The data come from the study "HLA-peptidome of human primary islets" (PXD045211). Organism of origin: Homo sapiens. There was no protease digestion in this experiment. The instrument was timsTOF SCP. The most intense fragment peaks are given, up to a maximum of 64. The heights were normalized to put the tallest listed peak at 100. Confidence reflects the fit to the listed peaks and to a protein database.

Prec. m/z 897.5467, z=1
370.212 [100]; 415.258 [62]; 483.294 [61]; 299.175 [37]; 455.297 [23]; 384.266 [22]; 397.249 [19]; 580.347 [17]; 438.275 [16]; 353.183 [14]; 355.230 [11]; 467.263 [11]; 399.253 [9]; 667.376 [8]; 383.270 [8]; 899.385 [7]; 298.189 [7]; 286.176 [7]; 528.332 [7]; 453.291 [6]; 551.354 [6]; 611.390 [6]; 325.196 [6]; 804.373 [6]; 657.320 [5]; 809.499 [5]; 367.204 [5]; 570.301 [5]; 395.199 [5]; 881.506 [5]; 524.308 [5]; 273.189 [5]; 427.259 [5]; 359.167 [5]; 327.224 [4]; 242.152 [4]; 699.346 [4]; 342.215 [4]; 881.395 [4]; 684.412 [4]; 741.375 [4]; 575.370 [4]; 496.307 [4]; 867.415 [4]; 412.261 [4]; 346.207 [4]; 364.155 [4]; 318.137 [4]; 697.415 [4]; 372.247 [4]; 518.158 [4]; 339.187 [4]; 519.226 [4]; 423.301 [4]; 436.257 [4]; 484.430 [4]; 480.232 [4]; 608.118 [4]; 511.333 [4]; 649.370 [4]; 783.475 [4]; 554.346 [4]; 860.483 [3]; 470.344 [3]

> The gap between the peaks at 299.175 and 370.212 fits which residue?
Peak-to-peak difference 71.037; matches alanine (A), residue mass 71.037.

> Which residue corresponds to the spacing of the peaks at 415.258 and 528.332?
The peaks are 113.074 apart, matching leucine or isoleucine (L/I) with residue mass 113.084.

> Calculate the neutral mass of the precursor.
Neutral mass: 896.539 Da; formula: (m/z − 1.00728) × 1.

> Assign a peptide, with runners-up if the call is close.
GLQAIPLSV
Reliability: 98%
Other candidates: none close

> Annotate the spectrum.
370.212 → b4+
415.258 → y4+
483.294 → b5+
299.175 → b3+
455.297 → a5+
397.249 → y4-H2O+
580.347 → b6+
353.183 → b4-NH3+
528.332 → y5+
242.152 → internal LQ
342.215 → a4+

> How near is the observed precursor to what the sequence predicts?
From the calculated m/z, 897.5404, an error of +7.0 ppm follows.

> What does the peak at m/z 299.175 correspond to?
The peak at m/z 299.175 is the ion b3+, which here means the first 3 residues (GLQ), charge 1+.